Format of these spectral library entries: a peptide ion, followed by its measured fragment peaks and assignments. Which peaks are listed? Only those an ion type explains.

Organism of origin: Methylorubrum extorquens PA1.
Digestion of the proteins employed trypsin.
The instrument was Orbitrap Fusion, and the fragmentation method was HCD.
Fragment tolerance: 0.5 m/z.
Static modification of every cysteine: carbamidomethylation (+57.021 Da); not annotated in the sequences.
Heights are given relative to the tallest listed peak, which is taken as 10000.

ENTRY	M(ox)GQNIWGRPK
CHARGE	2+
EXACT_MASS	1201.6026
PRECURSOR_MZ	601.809
"MZ","relative abundance","assignment"
"870.66","3925","y7"
"756.60","1736","y6"
"643.55","6609","y5"
"592.59","10000","precursor-18(2+)"
"560.48","2428","b5"
"457.50","4722","y4"
"400.24","1607","y3"
"244.19","1661","y2"
"205.06","1053","b2"
$$$$
Estimated probability: 0.99

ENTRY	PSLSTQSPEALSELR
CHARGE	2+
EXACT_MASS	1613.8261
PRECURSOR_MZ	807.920
"MZ","relative abundance","assignment"
"1317.85","2954","y12"
"1300.71","815","y12-17"
"1230.82","5475","y11"
"1129.77","4126","y10"
"1113.74","1362","y10-17 isotope"
"1112.76","2163","y10-17"
"1002.68","2069","y9 isotope"
"1001.58","7786","y9"
"915.56","1791","y8 isotope"
"914.61","10000","y8"
"799.29","3668","precursor-18(2+)"
"716.32","1948","y13(2+)"
"701.49","3956","b7"
"688.60","1882","y6"
"614.51","1471","b6"
"596.40","1375","b6-18"
"504.41","2332","y4"
"468.45","828","b5-18"
"417.29","1636","y3"
"385.39","1413","b4"
"367.30","2289","b4-18"
"298.19","3367","b3"
"288.31","1900","y2"
"280.21","3244","b3-18"
"185.11","4041","b2"
"175.11","1209","y1"
"167.05","3219","b2-18"
$$$$
Estimated probability: 0.99

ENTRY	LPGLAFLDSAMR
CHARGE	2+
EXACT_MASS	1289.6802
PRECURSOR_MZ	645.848
"MZ","relative abundance","assignment"
"1177.76","814","y11"
"1080.66","2422","y10"
"1023.73","1223","y9"
"911.64","1006","y8 isotope"
"910.64","5205","y8"
"839.52","2737","y7"
"692.53","3188","y6"
"599.57","1099","b6"
"589.47","10000","y11(2+)"
"580.34","560","y5 isotope"
"579.48","1225","y5"
"571.48","927","a6"
"465.17","555","y4 isotope"
"464.34","1653","y4"
"452.32","748","b5"
"381.37","550","b4"
"353.40","1497","a4"
"268.18","3892","b3"
"240.26","726","a3"
"211.14","736","b2"
"175.18","873","y1"
"120.11","1256","immonium F"
$$$$
Estimated probability: 0.99

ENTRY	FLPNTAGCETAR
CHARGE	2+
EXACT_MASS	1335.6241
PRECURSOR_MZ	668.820
"MZ","relative abundance","assignment"
"1076.59","561","y10"
"980.59","257","y9 isotope"
"979.58","530","y9"
"866.50","740","y8 isotope"
"865.55","1448","y8"
"765.47","429","y7 isotope"
"764.51","969","y7"
"693.46","825","y6"
"637.36","275","y5 isotope"
"636.46","617","y5"
"595.50","335","y11(2+)"
"539.15","10000","y10(2+)"
"529.74","1147","y10-18(2+)"
"246.35","266","y2"
$$$$
Estimated probability: 0.99